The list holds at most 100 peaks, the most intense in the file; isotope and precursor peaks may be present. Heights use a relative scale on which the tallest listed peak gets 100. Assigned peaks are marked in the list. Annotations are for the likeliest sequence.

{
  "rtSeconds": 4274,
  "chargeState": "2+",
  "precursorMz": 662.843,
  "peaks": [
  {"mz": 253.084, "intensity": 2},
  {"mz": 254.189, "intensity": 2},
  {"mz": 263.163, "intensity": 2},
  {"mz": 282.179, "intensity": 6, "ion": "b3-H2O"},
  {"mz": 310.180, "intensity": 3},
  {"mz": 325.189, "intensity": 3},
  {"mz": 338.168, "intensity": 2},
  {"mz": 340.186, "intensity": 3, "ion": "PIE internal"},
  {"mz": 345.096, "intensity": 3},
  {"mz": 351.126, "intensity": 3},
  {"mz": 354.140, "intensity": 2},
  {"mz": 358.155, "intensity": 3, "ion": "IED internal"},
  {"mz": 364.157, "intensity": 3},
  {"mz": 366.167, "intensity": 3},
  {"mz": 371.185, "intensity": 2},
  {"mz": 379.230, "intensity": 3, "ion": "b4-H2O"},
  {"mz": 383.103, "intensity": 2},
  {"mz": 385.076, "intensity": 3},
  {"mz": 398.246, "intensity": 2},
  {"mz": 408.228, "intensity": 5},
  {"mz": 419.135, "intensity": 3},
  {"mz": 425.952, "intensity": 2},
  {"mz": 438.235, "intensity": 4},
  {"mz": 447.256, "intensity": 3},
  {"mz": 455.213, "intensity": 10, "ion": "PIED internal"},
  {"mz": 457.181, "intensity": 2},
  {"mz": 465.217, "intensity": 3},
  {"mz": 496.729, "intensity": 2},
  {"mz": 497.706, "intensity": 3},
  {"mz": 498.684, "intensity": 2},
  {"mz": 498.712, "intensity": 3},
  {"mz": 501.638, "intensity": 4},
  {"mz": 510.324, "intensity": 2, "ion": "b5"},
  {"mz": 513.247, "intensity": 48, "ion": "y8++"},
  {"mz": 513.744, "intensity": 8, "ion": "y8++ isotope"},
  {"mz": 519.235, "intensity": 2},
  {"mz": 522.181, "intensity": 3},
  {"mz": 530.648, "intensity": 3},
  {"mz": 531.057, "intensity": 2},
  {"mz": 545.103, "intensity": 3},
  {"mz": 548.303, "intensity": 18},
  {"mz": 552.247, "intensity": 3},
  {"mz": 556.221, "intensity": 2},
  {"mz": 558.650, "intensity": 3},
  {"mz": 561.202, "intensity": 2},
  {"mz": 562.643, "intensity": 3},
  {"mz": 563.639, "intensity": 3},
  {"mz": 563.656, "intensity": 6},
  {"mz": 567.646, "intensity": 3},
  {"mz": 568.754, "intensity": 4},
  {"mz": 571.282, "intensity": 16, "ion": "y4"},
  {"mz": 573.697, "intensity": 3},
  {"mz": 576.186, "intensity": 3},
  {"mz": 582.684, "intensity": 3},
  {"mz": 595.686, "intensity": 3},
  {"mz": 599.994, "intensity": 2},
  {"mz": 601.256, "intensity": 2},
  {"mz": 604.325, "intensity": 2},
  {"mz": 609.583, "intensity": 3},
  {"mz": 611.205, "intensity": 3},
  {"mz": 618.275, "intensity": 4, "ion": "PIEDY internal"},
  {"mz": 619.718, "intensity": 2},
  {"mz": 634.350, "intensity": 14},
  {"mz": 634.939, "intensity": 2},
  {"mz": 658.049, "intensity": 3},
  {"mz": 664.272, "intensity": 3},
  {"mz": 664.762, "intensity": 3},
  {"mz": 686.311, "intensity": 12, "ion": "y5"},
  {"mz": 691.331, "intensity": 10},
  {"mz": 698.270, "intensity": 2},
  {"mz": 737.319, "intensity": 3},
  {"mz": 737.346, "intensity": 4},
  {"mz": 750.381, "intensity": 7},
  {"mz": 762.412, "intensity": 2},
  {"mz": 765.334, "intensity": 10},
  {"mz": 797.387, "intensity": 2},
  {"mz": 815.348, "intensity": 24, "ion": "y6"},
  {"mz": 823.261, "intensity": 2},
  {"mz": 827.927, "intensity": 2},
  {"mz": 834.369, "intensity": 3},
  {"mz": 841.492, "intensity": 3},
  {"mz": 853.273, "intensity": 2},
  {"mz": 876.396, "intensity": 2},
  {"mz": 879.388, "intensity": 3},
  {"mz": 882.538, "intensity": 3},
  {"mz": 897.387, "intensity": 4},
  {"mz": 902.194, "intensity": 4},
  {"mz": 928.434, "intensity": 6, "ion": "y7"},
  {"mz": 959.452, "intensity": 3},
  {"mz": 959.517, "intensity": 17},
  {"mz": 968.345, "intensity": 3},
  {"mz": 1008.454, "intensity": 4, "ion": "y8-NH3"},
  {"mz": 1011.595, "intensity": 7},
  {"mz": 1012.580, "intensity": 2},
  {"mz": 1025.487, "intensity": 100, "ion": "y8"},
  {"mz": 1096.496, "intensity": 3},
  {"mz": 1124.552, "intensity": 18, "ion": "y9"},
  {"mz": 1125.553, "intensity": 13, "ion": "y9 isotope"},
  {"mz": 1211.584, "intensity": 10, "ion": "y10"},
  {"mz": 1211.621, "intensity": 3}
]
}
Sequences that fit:
  ISVPIEDYFNK (prob. 0.99)
Matched intensity: 50%
Bonds covered: 7 of 10
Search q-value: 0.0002
Protein: Origin recognition complex subunit 3 (ORC3, Q32PJ3)
Neutral mass: 1323.671 Da
Residues whose order the peaks leave open: Y8-K11

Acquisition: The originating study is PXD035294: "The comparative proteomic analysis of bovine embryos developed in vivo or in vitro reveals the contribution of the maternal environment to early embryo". The sample was obtained from Bos taurus. Conditions of this sample: material: pool of 4 embryos; time: 4-6 cell stage. Peptides were generated by digestion with trypsin. Mass spectrometer used: timsTOF.